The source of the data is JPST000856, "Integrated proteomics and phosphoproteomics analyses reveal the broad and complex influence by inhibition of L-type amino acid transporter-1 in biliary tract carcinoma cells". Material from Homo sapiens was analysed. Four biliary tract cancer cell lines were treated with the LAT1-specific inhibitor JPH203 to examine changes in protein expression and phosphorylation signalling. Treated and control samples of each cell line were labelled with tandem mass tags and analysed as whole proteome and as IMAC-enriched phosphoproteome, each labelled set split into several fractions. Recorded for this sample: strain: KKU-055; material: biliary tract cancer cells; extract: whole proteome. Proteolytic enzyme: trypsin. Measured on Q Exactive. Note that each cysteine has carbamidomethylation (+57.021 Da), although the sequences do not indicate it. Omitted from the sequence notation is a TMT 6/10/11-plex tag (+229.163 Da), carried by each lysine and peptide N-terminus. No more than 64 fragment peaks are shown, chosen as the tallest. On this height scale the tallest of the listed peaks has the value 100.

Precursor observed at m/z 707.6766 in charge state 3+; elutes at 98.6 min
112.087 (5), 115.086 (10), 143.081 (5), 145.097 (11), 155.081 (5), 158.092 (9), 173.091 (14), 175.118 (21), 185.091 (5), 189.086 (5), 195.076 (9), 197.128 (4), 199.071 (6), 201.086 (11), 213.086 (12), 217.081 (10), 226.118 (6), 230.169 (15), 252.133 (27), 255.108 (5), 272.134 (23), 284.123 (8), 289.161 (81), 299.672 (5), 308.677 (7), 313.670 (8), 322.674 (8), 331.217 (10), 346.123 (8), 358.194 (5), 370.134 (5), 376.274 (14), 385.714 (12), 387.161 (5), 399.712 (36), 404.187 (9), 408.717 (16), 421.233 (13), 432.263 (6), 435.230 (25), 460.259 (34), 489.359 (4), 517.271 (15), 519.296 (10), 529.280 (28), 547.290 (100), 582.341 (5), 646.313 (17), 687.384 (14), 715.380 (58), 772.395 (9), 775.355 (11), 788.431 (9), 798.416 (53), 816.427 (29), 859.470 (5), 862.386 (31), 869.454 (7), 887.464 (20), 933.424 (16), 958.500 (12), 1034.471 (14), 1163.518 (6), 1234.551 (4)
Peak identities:
y1: 175.12
y2: 289.16
y3: 404.19
y4: 517.27
y5: 646.31
y6: 775.36
y7: 862.39
y8: 933.42
y9: 1034.47
y10: 1163.52
y11: 1234.55
b1: 331.22
b2: 460.26
b3: 547.29
b5: 715.38
b6: 816.43
b7: 887.46
b8: 958.50
y1-NH3: 158.09
y2-NH3: 272.13
y3-NH3: 387.16
b3-H2O: 529.28
b6-H2O: 798.42
b7-H2O: 869.45
a2: 432.26
a3: 519.30
a5: 687.38
a6: 788.43
a7: 859.47
int(AA-CO): 115.09
int(AA): 143.08
int(AT-CO): 145.10
int(AT-H2O): 155.08
int(AT): 173.09
int(SP): 185.09
int(ES-CO): 189.09
int(ES-H2O): 199.07
int(AE): 201.09
int(ES): 217.08
int(SEE): 346.12
R-NH3 immonium: 112.09
intact tag: 230.17
Leading candidate: TESPATAAETASEELDNR (0.99)
Calculated monoisotopic mass: 2120.0072 Da | Error: +0.4 ppm | Intensity explained: 76% | Cleavages seen: 16 of 17 | Residues whose order the peaks leave open: P4-A5